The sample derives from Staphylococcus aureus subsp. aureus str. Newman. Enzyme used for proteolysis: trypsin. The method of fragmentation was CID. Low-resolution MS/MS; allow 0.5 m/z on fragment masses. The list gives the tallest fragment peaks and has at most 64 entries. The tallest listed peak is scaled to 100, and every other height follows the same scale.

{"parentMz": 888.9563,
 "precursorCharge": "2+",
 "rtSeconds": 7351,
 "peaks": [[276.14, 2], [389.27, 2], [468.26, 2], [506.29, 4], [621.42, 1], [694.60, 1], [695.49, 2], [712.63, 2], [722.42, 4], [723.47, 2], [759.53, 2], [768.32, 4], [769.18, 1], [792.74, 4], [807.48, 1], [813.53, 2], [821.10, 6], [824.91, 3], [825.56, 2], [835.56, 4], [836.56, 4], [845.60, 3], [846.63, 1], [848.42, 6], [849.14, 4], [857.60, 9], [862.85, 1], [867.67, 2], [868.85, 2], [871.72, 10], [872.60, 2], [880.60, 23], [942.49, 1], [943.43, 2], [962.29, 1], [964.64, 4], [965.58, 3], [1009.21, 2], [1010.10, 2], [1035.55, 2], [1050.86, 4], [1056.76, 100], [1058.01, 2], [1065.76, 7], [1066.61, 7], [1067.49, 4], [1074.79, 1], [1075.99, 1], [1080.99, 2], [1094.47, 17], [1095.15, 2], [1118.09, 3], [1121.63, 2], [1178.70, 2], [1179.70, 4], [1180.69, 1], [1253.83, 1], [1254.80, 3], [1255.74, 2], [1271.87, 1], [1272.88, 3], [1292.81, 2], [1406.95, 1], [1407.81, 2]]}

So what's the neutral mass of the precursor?
The value is 1775.898 Da, the product of (m/z − 1.00728) and 2.

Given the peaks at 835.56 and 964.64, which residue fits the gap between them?
It works out to 129.08, which fits glutamate (E) (residue mass 129.04).

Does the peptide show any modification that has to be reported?
Yes - oxidation on M12.

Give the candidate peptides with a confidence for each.
ELKDLLTEITDM(ox)SPR, 0.99

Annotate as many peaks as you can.
506.29: y4; 712.63: b6; 722.42: y6; 723.47: y6 iso1; 768.32: y13(2+); 835.56: y7; 964.64: y8; 1065.76: y9; 1254.80: b11-NH3; 1255.74: b11-NH3 iso1

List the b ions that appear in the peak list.
b6.